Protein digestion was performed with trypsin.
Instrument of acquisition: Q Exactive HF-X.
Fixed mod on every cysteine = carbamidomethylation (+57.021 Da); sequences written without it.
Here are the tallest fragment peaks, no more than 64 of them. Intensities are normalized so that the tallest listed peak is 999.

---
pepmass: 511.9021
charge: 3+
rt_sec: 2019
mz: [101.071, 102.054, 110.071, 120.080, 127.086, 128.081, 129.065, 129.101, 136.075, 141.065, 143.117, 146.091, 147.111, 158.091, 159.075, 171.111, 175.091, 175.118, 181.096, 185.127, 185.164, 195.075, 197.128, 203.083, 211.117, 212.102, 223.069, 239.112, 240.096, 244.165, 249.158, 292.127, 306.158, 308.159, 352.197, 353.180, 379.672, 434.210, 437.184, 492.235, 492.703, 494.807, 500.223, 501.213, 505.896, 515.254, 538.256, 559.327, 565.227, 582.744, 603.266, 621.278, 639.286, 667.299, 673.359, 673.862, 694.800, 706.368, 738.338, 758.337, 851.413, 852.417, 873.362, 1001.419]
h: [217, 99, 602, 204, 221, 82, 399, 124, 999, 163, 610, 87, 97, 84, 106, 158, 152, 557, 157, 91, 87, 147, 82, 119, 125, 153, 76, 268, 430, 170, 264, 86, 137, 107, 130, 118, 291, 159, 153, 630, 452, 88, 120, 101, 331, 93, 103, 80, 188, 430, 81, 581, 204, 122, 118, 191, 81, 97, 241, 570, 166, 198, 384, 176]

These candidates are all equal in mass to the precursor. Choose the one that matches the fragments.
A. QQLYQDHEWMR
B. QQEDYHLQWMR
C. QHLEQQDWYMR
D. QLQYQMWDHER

(A)
Count of matched b and y ions: 12 for A, 4 for B, 2 for C and 6 for D.

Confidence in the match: 99%
Fragment assignments: 101.071 is a1 | 102.054 is E immonium | 110.071 is H immonium | 136.075 is Y immonium | 158.091 is y1-NH3 | 175.118 is y1 | 239.112 is b2-H2O | 240.096 is b2-NH3 | 292.127 is int. YQ | 306.158 is y2 | 352.197 is b3-H2O | 353.180 is b3-NH3 | 379.672 is y5^2+ | 437.184 is y6^2+ | 492.235 is y3 | 492.703 is y7-NH3^2+ | 501.213 is y7^2+ | 505.896 is parent-H2O^3+ | 515.254 is b4-H2O | 582.744 is y8^2+ | 603.266 is y4-H2O | 621.278 is y4 | 639.286 is y9^2+ | 694.800 is y10-NH3^2+ | 758.337 is y5 | 873.362 is y6 | 1001.419 is y7